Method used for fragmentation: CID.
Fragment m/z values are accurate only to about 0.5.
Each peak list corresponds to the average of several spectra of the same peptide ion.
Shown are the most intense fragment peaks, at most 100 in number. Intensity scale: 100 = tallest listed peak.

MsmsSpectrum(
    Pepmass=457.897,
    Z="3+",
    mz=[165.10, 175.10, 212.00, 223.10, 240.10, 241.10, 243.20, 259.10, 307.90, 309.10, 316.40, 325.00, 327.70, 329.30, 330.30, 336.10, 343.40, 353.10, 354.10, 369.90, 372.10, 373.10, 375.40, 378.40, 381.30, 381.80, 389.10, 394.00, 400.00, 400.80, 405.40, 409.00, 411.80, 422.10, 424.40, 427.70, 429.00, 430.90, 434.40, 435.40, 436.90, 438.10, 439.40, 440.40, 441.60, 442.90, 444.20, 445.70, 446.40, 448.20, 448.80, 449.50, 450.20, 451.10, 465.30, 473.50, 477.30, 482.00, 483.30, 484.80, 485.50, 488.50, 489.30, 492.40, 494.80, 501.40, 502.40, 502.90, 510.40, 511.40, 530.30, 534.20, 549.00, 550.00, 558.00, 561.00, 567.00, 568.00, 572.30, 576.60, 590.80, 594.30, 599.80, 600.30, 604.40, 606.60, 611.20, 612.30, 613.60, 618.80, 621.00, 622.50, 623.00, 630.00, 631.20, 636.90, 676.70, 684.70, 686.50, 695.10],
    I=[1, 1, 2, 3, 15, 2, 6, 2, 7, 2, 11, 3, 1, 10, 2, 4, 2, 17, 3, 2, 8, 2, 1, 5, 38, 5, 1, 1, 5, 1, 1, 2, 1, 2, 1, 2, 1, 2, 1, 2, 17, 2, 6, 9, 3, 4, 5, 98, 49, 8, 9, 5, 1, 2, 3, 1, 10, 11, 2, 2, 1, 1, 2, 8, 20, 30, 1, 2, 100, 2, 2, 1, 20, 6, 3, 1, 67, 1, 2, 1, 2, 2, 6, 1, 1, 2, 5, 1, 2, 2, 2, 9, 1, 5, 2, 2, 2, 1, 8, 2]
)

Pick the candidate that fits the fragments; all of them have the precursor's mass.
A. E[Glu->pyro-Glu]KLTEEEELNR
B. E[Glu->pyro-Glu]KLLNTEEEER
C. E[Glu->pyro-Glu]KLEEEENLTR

C, which is E[Glu->pyro-Glu]KLEEEENLTR. Counting the matched b and y ions gives 8 for A, 7 for B and 16 for C.

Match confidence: high, 99%
Annotated peaks: 240.10 is b2 | 316.40 is y5(2+) | 353.10 is b3 | 354.10 is b3 M+1 | 381.30 is y6(2+) | 445.70 is y7(2+) | 482.00 is b4 | 492.40 is b8(2+) | 510.40 is y8(2+) | 549.00 is b9(2+) | 567.00 is y9(2+) | 611.20 is b5 | 612.30 is b5 M+1